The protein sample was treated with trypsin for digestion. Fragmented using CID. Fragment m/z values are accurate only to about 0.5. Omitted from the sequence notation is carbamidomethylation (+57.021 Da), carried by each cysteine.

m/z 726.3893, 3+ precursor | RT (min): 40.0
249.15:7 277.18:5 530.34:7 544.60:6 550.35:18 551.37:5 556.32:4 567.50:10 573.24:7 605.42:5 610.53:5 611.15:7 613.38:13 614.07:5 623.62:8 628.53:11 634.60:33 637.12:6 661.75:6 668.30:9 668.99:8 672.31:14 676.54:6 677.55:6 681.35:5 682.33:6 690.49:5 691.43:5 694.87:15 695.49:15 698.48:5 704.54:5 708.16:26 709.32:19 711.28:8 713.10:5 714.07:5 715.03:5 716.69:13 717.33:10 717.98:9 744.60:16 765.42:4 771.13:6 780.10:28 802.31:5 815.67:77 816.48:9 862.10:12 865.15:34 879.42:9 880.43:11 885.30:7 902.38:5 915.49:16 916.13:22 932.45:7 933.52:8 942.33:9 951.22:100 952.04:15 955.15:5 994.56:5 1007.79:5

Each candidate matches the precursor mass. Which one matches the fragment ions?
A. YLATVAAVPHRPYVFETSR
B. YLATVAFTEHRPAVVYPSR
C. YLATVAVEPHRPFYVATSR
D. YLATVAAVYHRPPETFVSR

Which one? D, YLATVAAVYHRPPETFVSR. Count of matched b and y ions: 10 for A, 8 for B, 9 for C and 16 for D.

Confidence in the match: 99%
Peak identities:
y8	932.45
y10++	613.38
y11++	694.87
y12++	744.60
y13++	780.10
y14++	815.67
y15++	865.15
y17++	951.22
y17+++	634.60
y18++	1007.79
b2	277.18
b7	690.49
b11++	623.62
b5-H2O	530.34
a2	249.15
y16++ or y8-NH3	915.49